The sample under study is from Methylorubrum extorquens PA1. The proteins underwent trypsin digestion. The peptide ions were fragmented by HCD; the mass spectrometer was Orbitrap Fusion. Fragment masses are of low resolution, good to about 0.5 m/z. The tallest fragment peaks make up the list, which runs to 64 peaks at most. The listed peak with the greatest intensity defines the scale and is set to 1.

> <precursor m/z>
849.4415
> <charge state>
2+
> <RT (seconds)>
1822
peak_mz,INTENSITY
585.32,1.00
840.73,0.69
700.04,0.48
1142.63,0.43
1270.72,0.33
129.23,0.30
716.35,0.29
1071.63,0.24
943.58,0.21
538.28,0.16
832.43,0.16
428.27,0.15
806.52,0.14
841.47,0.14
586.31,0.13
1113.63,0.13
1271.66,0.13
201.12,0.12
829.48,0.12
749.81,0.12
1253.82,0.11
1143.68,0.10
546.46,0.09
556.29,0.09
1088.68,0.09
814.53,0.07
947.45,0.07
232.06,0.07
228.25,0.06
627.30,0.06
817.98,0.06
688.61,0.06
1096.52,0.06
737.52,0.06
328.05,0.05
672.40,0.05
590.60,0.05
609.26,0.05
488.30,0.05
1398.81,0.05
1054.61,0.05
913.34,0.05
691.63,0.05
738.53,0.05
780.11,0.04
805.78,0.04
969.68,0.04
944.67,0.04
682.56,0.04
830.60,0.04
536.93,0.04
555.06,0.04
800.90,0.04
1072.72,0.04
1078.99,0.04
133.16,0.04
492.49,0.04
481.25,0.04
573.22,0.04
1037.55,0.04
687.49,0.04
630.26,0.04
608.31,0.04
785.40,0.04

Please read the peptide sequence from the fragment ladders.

Precursor m/z 849.4415 at 2+ works out to 1696.868 Da neutral mass.

Start at 19.018 (water plus a proton) and follow the y series from the C-terminus:
y2 232.06: +213.04 = perhaps G + R, or N + V (order unknown)
y4 488.30: +256.24 = perhaps K/Q + K/Q
y5 585.32: +97.02 = P
y6 716.35: +131.03 = M
y7 829.48: +113.13 = L/I
y8 943.58: +114.10 = N
y9 1071.63: +128.05 = K/Q
y10 1142.63: +71.00 = A
y11 1270.72: +128.09 = K/Q
y12 1398.81: +128.09 = K/Q
Spacing between the final y ion and MH+: 299.07 = perhaps L/I + W (order unknown)

b-ion series, N-terminus onward, starting at 1.007 (a proton):
b2 201.12: +200.11 = perhaps A + E, or L/I + S, or T + V (order unknown)
b4 428.27: +227.15 = perhaps A + R, or K/Q + V, or L/I + N (order unknown)
b5 556.29: +128.02 = K/Q
b6 627.30: +71.01 = A
b? 1113.63: +486.33 = a gap of unknown composition

Joining the ladders at b 201.12 and y 1398.81: 98.95 = V

The steps fix <200.11>V(K/Q)(K/Q)A(K/Q)NLMP<256.24><213.04>, where a mass stands for residues that they leave open. Any L could be I.

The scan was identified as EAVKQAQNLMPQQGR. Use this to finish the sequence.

The gap of 200.11 is EA, calculated 200.080.
The gap of 256.24 is QQ, calculated 256.117.
The gap of 213.04 is GR, calculated 213.123.
Its calculated mass is 1696.868 Da, and the precursor gives 1696.868.

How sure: almost certain, 99%
Ion assignments: 201.12 (b2), 232.06 (y2), 428.27 (b4), 488.30 (y4), 538.28 (b5-H2O), 556.29 (b5), 585.32 (y5), 586.31 (y5 iso1), 609.26 (b6-H2O), 627.30 (b6), 700.04 (y12 2+), 716.35 (y6), 737.52 (b7-H2O), 749.81 (y13 2+), 829.48 (y7), 830.60 (y7 iso1), 840.73 (p-H2O 2+), 943.58 (y8), 944.67 (y8 iso1), 1054.61 (y9-NH3), 1071.63 (y9), 1072.72 (y9 iso1), 1096.52 (b10-NH3), 1113.63 (b10), 1142.63 (y10), 1143.68 (y10 iso1), 1270.72 (y11), 1271.66 (y11 iso1), 1398.81 (y12)